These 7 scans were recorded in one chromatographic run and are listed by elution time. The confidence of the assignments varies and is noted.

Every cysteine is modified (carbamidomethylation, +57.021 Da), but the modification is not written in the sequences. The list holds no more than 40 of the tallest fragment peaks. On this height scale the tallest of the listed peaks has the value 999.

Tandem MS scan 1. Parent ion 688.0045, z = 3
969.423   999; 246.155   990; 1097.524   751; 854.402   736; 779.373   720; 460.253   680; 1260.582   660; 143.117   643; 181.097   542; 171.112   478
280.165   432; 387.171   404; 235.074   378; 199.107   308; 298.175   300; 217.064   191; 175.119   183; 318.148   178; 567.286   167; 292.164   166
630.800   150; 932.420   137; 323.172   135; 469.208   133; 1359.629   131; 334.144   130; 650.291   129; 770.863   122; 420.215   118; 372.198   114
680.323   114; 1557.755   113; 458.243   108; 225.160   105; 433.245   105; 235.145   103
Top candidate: GIM[Oxidation]SVPTVYKDGTEFTSGR via the M+1 peak [99%]
Peak annotations: 175.119 y1, 420.215 y4, 567.286 y5, 854.402 y8, 969.423 y9, 1097.524 y10, 1260.582 y11, 630.800 y11^2, 1359.629 y12, 680.323 y12^2, 1557.755 y14, 779.373 y14^2, 171.112 b2, 318.148 b3, 770.863 y14-NH3^2, 387.171 b4-H2O, 143.117 a2, 181.097 internal PT-H2O, 199.107 internal PT, 217.064 internal M[Oxidation]S-H2O, 235.074 internal M[Oxidation]S, 280.165 internal VPT-H2O, 292.164 internal YK, 298.175 internal VPT, 334.144 internal M[Oxidation]SV

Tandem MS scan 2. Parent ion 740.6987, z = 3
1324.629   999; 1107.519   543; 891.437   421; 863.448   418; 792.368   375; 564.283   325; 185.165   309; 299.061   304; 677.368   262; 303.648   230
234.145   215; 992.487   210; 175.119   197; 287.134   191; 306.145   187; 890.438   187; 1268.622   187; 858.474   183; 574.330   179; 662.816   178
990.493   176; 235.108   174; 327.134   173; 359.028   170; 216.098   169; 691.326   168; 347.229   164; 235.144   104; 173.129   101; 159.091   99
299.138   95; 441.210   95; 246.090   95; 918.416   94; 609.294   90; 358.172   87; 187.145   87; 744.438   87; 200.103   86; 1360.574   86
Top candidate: not identified

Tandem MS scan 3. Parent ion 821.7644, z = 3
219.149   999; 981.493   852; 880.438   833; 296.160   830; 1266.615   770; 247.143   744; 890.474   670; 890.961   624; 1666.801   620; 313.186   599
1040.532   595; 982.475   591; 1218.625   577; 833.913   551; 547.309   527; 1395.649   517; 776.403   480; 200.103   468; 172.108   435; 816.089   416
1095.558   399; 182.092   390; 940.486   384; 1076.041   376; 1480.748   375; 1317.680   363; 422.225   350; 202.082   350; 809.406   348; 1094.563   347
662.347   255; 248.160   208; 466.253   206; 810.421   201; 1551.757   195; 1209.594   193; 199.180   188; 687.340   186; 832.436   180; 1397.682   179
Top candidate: QALASNVIDAYVSE[Methyl]RPEALSSTK [70%]; or QALASNVIDAYVSER[Methyl]PEALSSTK [15%]; or none of these [15%]
Same sequence; the site is what is uncertain.
Peak annotations, taking the likeliest candidate: 248.160 y2, 422.225 y4, 832.436 y8, 1218.625 y11, 1317.680 y12, 1480.748 y13, 776.403 y14^2, 1666.801 y15, 833.913 y15^2, 890.474 y16^2, 1040.532 y19^2, 1076.041 y20^2, 200.103 b2, 313.186 b3, 182.092 b2-H2O, 296.160 b3-NH3, 172.108 a2, 816.089 precursor-NH3^3, 202.082 internal SN

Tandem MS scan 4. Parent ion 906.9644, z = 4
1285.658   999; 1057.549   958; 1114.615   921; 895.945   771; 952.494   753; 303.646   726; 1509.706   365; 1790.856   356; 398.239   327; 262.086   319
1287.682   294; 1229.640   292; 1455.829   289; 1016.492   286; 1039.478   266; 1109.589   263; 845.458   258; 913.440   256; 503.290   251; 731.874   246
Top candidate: GDKKTPEVDQFYTPLLSSTMVSDELERPNVVK via the M+2 peak [60%]; or none of these [40%]
Peak annotations: 1285.658 y11, 1790.856 y16, 895.945 y16^2, 952.494 y17^2, 1057.549 y19^2, 1509.706 b13

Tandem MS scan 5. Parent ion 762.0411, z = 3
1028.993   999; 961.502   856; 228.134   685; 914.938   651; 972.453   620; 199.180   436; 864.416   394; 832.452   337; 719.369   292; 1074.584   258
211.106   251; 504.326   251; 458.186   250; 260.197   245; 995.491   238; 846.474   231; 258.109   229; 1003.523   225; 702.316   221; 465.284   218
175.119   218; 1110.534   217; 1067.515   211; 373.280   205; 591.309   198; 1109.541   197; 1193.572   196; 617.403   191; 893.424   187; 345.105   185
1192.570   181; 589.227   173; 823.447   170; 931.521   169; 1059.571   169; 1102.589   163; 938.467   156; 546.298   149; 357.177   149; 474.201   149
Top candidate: VQIDTPEEYQGAVIQSLSER and a sodium ion in place of a proton (+21.982 Da), position not fixed by the fragments [90%]
Peak annotations: 175.119 y1, 591.309 y5, 719.369 y6, 832.452 y7, 931.521 y8, 1059.571 y10, 864.416 y15^2, 914.938 y16^2, 972.453 y17^2, 1028.993 y18^2, 228.134 b2, 211.106 b2-NH3, 357.177 internal QID

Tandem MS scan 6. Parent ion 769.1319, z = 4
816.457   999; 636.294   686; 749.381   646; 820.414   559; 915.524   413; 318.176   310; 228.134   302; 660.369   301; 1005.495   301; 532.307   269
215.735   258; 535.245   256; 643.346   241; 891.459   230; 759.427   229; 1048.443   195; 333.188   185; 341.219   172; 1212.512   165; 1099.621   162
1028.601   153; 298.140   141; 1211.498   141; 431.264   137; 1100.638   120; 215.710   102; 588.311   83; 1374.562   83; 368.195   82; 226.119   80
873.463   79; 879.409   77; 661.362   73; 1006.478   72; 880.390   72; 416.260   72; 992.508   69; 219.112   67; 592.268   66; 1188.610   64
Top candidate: FANDKNGDWYYLNSDGIALVGVQTINGK via the M+1 peak [85%]; or FANDKNGDWYYLN[Deamidated]SDGIALVGVQTINGK [5%]
Deamidation and a 13C precursor both add about 1 Da.
Peak annotations, taking the likeliest candidate: 318.176 y3, 431.264 y4, 532.307 y5, 660.369 y6, 759.427 y7, 816.457 y8, 915.524 y9, 1028.601 y10, 219.112 b2, 1048.443 b9, 1211.498 b10, 1374.562 b11, 643.346 y6-NH3, 228.134 internal LN, 341.219 internal ALVG

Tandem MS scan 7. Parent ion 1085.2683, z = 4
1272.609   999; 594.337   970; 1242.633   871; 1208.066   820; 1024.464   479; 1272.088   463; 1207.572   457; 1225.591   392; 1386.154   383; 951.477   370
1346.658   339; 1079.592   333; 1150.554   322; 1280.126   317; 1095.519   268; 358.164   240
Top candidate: GFSYQEAQIALEDLDIENNSENEEELIYKELDKQYR via the M+2 peak [90%]
Peak annotations: 594.337 y4, 951.477 y7, 1079.592 y8, 1242.633 y9, 1150.554 y18^2, 1207.572 y19^2, 1272.088 y20^2, 1386.154 y22^2, 1024.464 b9, 1095.519 b10, 1208.066 y19^2+i

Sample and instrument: Species sampled: Streptococcus mutans serotype C. Sample conditions: material: cytoplasmic membrane; medium: Terleckyj defined medium; genotype: srtA deletion. The digesting enzyme was trypsin. Run on Q Exactive HF.